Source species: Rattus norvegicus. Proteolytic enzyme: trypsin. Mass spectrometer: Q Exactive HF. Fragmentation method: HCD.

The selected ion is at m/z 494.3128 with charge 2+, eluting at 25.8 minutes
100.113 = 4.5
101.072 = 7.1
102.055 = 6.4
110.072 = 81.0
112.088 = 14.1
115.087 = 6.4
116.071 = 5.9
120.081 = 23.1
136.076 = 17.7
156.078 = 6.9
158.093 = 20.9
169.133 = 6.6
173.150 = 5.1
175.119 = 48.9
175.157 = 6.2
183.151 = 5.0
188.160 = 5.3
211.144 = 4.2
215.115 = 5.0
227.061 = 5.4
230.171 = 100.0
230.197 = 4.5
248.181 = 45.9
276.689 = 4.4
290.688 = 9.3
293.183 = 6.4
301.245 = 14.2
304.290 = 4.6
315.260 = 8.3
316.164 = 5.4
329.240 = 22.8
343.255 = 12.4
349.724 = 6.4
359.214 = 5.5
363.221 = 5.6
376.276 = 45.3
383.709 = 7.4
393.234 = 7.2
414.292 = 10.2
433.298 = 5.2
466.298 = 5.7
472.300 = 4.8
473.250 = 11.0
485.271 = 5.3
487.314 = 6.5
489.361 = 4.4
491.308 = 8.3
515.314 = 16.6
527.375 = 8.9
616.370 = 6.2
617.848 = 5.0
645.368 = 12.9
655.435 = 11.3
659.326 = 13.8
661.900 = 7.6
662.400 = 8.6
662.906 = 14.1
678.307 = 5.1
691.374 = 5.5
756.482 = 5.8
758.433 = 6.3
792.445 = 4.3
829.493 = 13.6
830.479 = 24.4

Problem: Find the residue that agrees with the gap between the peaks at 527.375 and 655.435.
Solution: The peaks are 128.060 apart, matching glutamine (Q) with residue mass 128.059.

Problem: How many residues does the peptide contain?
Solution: The peptide is 7 residues long.

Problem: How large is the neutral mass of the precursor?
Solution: (m/z − 1.00728) × 2 = 986.611 Da.

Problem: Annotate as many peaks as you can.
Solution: 175.12 (y1); 645.37 (y6); 343.26 (b1); 414.29 (b2); 527.38 (b3); 655.44 (b4); 756.48 (b5); 158.09 (y1-NH3); 215.12 (y2-NH3); 316.16 (y3-NH3); 315.26 (a1); 101.07 (immonium Q); 112.09 (immonium R-NH3); 230.17 (whole tag)

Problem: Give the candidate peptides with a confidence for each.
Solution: (tmt)-LALQTGR (prob. 0.95)

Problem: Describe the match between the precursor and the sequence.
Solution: With a calculated m/z of 494.3111, the error comes to +3.5 ppm.

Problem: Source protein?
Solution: ATP-dependent RNA helicase DDX25 (Ddx25, Q9QY16), residues 179 to 185; it is shared, with other genes numbering 3.

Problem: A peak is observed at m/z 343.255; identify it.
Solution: m/z 343.255 is identified as b1, representing the first residue (L), charge 1+.

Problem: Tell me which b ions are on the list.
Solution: b1, b2, b3, b4 and b5.